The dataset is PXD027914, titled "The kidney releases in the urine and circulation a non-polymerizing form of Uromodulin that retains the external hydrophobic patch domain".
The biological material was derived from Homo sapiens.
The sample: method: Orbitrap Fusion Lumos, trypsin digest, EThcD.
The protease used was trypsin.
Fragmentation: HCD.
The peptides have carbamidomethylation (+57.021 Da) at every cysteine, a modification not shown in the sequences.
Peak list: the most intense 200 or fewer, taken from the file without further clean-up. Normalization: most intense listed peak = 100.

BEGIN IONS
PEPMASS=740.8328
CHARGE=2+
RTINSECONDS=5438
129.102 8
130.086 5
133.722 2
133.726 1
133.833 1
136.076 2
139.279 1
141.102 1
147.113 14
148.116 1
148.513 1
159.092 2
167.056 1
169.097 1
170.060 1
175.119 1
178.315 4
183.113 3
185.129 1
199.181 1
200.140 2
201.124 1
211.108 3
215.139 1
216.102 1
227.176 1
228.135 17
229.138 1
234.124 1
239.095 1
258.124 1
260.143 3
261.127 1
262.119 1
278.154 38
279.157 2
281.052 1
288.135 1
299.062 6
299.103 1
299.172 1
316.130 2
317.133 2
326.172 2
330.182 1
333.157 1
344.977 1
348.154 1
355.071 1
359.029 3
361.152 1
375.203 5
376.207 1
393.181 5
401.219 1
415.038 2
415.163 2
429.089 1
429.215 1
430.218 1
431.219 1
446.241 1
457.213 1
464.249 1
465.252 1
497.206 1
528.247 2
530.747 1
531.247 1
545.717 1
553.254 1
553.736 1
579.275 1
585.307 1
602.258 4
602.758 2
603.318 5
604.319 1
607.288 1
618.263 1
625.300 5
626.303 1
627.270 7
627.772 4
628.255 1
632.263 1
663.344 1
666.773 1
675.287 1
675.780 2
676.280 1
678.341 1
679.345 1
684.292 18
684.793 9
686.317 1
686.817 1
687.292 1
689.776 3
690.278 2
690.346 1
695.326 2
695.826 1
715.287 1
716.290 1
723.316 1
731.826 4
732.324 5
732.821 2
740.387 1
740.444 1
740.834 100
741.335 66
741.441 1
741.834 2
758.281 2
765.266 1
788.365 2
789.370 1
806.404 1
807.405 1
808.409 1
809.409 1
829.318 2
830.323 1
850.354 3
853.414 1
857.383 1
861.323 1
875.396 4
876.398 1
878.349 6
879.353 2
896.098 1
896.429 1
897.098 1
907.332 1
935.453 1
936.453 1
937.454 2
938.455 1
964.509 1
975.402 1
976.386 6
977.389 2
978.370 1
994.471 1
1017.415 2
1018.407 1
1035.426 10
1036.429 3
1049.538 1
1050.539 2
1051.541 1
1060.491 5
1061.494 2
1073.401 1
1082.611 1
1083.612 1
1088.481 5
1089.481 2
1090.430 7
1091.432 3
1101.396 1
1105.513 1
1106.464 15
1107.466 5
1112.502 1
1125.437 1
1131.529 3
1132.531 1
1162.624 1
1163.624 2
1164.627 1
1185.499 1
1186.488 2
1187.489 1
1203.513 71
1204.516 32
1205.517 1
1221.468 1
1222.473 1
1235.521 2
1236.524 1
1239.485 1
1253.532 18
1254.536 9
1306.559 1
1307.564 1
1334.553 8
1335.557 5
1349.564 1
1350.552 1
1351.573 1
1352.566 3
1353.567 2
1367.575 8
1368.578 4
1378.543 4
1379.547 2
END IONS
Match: INFACSYPLDMK with a sodium ion in place of a proton (+21.982 Da); the site is not settled
Confidence in the match: probable, 90%
Protein: Uromodulin (UMOD, P07911)
Position in protein: 421-432
Measured neutral mass: 1479.651 Da
Explained peaks: 129.102 y1-H2O+, 130.086 y1-NH3+, 136.076 Y immonium, 147.113 y1+, 148.116 y1+ M+1, 200.140 a2+, 211.108 b2-NH3+, 228.135 b2+, 229.138 b2+ M+1, 234.124 NF-CO internal, 260.143 y2-H2O+, 261.127 y2-NH3+, 262.119 NF internal, 278.154 y2+, 279.157 y2+ M+1, 333.157 NFA internal, 348.154 SYP internal, 375.203 b3+, 376.207 b3+ M+1, 415.163 y3+, 429.215 b4-NH3+, 446.241 b4+, 528.247 y4+, 553.736 y9++, 607.288 y5-H2O+, 618.263 y10-H2O++, 625.300 y5+, 626.303 y5+ M+1, 627.270 y10++, 627.772 y10++ M+1, 675.287 b6-H2O+, 675.780 y11-NH3++, 676.280 y11-NH3++ M+1, 684.292 y11++, 684.793 y11++ M+1, 731.826 precursor-H2O++, 732.324 precursor-NH3++, 732.821 precursor-NH3++ M+1, 740.834 precursor++, 741.335 precursor++ M+1, 741.834 precursor++ M+2, 788.365 y6+, 789.370 y6+ M+1, 857.383 y7-H2O+, 875.396 y7+, 876.398 y7+ M+1, 1017.415 y8-H2O+, 1035.426 y8+, 1036.429 y8+ M+1, 1106.464 y9+, 1107.466 y9+ M+1, 1185.499 b10-H2O+, 1186.488 b10-NH3+, 1187.489 b10-NH3+ M+1, 1203.513 b10+, 1204.516 b10+ M+1, 1205.517 b10+ M+2, 1235.521 y10-H2O+, 1236.524 y10-H2O+ M+1, 1253.532 y10+, 1254.536 y10+ M+1, 1306.559 a11+, 1307.564 a11+ M+1, 1334.553 b11+, 1335.557 b11+ M+1, 1349.564 y11-H2O+, 1350.552 y11-NH3+, 1367.575 y11+, 1368.578 y11+ M+1